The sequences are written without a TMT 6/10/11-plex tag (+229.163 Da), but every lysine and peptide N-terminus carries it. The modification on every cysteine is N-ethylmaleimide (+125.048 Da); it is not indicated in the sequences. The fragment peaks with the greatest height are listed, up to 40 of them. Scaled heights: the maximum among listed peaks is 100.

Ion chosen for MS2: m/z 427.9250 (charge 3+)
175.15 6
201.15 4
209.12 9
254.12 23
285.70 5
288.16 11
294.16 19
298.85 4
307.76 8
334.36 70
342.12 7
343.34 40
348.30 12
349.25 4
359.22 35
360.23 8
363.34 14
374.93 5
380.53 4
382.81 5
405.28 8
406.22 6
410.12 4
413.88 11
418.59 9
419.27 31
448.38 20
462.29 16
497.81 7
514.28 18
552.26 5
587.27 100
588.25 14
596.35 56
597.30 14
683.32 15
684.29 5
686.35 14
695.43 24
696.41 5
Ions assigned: 175.15 is y1, 288.16 is y2, 359.22 is y3, 587.27 is y4, 294.16 is y4^2+, 343.34 is b1, 695.43 is b5, 348.30 is b5^2+, 462.29 is b6^2+, 497.81 is b7^2+, 683.32 is y5-17, 360.23 is y3 isotope, 588.25 is y4 isotope, 684.29 is y5-17 isotope, 696.41 is b5 isotope
Hits:
- LAPALCALR (0.99)
Mods: only the fixed ones
Molecular formula: C55[13C]4H101N14[15N]O14S
Calculated mass: 1280.7478 Da
Error: +4.2 ppm
Bond coverage: 5 of 8
Source protein: Uncharacterized protein (Gm9857, Q9CVZ3)
Precursor neutral mass: 1280.753 Da

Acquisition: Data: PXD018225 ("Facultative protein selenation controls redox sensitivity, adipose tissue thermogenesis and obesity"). The sample was prepared from Mus musculus. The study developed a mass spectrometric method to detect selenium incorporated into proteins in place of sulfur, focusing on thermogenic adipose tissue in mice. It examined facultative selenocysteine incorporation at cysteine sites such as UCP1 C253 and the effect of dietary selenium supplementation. Protease: trypsin. Instrument and fragmentation method: LTQ Orbitrap Velos, CID. Fragments were measured at unit resolution, so match them within 0.5 m/z.